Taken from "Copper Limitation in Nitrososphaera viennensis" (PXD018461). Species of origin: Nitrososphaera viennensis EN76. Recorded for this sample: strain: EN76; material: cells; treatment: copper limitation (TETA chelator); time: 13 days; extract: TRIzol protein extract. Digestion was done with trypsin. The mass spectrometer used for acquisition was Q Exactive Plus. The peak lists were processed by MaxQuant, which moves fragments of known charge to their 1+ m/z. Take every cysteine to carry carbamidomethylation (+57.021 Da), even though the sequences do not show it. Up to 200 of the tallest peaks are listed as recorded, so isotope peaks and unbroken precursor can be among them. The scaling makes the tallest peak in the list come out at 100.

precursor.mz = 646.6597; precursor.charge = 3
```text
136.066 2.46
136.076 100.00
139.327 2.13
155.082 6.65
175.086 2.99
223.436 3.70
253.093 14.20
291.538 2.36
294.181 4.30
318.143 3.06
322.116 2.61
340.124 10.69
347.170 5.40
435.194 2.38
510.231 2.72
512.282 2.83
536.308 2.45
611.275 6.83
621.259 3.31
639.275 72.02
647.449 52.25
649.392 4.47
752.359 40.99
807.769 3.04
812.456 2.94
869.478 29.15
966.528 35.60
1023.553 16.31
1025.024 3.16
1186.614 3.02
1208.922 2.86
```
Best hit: DHSLGEIYGPGYLELFK
P(correct): 99%
Theoretical neutral mass: 1936.9571 Da
Error: +0.1 ppm
Share of listed intensity explained: 82%
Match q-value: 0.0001
From protein: Putative CRISPR-associated protein Cas5d (cas5-1, A0A060HR59)
Position in protein: 49-65
Species: Nitrososphaera viennensis
Annotated peaks: imm Y 136.08; internal-GP 155.08; b2 253.09; y2 294.18; internal-YGP 318.14; b3-18 322.12; b3 340.12; b4-18 435.19; b5 510.23; y9^2 512.28; y4 536.31; a6 611.28; b6-18 621.26; b6 639.28; y5 649.39; b7 752.36; y6 812.46; y7 869.48; y8 966.53; y9 1023.55; y10 1186.61